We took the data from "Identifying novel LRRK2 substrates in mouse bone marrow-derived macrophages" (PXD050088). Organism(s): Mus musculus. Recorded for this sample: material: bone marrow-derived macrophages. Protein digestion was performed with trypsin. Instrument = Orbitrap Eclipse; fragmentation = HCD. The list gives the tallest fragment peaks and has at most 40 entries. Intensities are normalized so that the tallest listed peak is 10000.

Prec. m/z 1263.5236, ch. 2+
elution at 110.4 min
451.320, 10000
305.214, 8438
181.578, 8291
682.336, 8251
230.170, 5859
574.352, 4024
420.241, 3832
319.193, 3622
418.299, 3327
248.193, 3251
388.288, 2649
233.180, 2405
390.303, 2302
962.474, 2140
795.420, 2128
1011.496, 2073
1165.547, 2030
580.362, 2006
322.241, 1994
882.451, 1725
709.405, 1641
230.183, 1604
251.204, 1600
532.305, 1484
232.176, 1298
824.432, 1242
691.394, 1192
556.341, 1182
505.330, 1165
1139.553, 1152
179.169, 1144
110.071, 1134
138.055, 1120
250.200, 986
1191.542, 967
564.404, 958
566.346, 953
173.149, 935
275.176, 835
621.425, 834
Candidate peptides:
1. (tmtpro)-DFDISEQNDS(ph)S(ph)DEEK(tmtpro)	firm
Formula: C86[13C]14H156N20[15N]4O47P2
Theoretical neutral mass: 2525.0381 Da
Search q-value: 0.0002
From protein: DnaJ homolog subfamily C member 1 (Dnajc1, Q61712)
Fragment matches:
- 305.214: tag ion
- 420.241: b1
- 451.320: y1
- 580.362: y2
- 682.336: b3
- 691.394: y3-H2O
- 709.405: y3
- 795.420: b4
- 824.432: y4
- 882.451: b5
- 1011.496: b6
- 1139.553: b7